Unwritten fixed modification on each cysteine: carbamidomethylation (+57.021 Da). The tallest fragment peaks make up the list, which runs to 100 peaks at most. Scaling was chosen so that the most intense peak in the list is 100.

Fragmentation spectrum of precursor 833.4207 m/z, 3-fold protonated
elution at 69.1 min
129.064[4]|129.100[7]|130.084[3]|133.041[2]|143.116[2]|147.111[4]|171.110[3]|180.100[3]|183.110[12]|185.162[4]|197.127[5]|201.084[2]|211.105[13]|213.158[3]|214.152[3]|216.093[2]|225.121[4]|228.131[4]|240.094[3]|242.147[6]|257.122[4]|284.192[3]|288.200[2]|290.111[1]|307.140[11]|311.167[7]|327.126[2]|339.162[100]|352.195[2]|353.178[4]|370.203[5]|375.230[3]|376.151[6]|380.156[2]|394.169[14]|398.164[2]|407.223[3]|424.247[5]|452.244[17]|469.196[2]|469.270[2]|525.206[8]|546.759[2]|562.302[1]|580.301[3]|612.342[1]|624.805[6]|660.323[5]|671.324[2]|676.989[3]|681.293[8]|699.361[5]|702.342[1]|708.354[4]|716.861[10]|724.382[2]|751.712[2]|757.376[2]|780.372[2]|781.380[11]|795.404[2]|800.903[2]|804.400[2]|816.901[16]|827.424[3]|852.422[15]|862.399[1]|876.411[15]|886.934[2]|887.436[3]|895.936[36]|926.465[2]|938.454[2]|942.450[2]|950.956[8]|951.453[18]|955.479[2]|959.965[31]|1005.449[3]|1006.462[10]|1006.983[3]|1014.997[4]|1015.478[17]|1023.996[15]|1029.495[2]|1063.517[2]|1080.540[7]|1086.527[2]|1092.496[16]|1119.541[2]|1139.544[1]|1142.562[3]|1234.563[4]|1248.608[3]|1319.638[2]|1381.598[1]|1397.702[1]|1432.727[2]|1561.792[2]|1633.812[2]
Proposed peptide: EHLLSAETKGLLCRDMSPDGLR
Chance of being right: 60%
Competing matches: none of these (prob. 40%)
Annotated peaks:
y2 288.200
a3 352.195
b5-18 562.302
b5 580.301
y11(2+) 660.323
y12-17(2+) 708.354
y12(2+) 716.861
y7-18 757.376
y14-17(2+) 800.903
prec-18(3+) 827.424
y17-18(2+) 950.956
y17-17(2+) 951.453
y17(2+) 959.965
y9-17 1029.495
y11 1319.638
y12 1432.727

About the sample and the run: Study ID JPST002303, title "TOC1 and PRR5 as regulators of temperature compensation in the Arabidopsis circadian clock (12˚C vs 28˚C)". The sample is from Arabidopsis thaliana. Peptides were generated by digestion with trypsin. MS instrument: Orbitrap Exploris 480 | fragmentation: HCD.